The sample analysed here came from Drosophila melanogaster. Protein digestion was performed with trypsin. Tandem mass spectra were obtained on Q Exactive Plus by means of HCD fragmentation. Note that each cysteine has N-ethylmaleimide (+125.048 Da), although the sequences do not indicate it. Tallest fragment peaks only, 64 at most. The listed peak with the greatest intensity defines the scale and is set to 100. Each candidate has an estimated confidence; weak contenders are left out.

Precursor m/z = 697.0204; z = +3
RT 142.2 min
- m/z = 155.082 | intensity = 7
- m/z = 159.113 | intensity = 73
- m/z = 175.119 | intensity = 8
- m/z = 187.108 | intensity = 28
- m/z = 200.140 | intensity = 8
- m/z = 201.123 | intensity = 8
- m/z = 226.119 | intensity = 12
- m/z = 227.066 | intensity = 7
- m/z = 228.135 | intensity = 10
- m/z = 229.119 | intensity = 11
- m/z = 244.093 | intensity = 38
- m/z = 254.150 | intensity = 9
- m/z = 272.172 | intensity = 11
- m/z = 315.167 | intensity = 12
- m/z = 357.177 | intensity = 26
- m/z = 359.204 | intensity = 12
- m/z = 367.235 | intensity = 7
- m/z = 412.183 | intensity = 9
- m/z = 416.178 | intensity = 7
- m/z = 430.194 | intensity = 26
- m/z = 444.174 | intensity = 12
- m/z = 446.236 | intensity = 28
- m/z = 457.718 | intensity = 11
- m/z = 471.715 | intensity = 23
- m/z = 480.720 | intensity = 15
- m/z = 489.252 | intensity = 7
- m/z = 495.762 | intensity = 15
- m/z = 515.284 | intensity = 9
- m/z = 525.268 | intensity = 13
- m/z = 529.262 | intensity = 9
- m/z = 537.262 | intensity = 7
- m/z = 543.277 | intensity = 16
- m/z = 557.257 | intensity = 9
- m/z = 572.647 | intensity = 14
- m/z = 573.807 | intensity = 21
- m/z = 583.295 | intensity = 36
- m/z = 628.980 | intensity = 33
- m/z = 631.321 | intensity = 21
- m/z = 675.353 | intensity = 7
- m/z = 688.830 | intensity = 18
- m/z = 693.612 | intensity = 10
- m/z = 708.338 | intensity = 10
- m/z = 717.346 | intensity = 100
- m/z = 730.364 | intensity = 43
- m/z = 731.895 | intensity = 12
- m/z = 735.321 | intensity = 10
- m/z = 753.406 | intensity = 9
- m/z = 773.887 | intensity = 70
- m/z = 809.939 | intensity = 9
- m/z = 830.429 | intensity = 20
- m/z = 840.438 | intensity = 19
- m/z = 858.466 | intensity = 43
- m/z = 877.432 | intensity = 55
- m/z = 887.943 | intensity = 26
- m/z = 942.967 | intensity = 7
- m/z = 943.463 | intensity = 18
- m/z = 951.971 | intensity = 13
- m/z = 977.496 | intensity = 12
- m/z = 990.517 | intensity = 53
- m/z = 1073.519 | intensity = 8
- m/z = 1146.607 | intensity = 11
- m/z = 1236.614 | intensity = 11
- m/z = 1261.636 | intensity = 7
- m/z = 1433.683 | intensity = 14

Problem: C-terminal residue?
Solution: That is arginine (R).

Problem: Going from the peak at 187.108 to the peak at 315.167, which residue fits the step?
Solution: The observed gap, 128.059, agrees with the residue mass of glutamine (Q), 128.059.

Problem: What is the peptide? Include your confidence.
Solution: SVQDLLGDDGVLFFHSSPR
Confidence: 0.99
Other contenders: none close

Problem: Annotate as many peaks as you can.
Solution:
  175.119 y1
  272.172 y2
  359.204 y3
  446.236 y4
  583.295 y5
  730.364 y6
  877.432 y7
  990.517 y8
  495.762 y8^2+
  1146.607 y10
  573.807 y10^2+
  1261.636 y11
  631.321 y11^2+
  688.830 y12^2+
  1433.683 y13
  717.346 y13^2+
  773.887 y14^2+
  830.429 y15^2+
  887.943 y16^2+
  951.971 y17^2+
  187.108 b2
  315.167 b3
  430.194 b4
  543.277 b5
  708.338 y13-H2O^2+
  942.967 y17-H2O^2+
  943.463 y17-NH3^2+
  412.183 b4-H2O
  525.268 b5-H2O
  159.113 a2
  515.284 a5
  200.140 internal-VQ-CO
  201.123 internal-DL-CO
  228.135 internal-VQ
  229.119 internal-DL
  244.093 internal-QD
  357.177 internal-QDL

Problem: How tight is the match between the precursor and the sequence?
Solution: The expected m/z is 697.0165, making the error +5.6 ppm.

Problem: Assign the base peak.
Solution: m/z 717.346 is assigned as y13^2+, that is, the last 13 residues (GDDGVLFFHSSPR), charge 2+.